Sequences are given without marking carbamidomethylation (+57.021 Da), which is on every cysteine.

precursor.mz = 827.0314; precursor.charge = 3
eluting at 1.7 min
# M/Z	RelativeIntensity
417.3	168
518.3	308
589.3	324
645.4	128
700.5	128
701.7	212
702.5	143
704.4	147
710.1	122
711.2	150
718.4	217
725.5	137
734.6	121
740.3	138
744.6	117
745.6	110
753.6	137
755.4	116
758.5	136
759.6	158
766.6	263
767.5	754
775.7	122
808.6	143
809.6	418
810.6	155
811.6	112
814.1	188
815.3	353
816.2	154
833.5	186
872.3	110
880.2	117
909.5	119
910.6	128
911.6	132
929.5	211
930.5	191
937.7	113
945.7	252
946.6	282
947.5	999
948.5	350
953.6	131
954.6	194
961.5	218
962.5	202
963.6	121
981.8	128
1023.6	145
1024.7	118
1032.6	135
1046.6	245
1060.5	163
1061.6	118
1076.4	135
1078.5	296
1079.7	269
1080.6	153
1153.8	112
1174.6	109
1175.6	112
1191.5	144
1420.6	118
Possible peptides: {"ELAGWM[Oxidation]CDVLDNIN[Deamidated]DEAVIER": 0.30, "ELAGW[Oxidation]MCDVLDNIN[Deamidated]DEAVIER": 0.15}
Localization is not certain.
Observed mass: 2478.072 Da
Fragment matches for the first candidate: y3 417.3, y12^2 or b12-18^2 701.7, b6 704.4, b12^2 711.2, b13^2 767.5, y14^2 808.6, y8-17 929.5, y8 946.6, b9-18 1060.5, b9-18 13C 1061.6, b9 1078.5, y20^2 1175.6, b10 1191.5, b12 1420.6

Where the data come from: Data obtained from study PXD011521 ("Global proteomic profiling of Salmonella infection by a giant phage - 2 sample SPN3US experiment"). Proteins were cut into peptides with trypsin. The mass spectrometer was LTQ Orbitrap Velos. The fragment scans are low resolution (about ±0.5 m/z).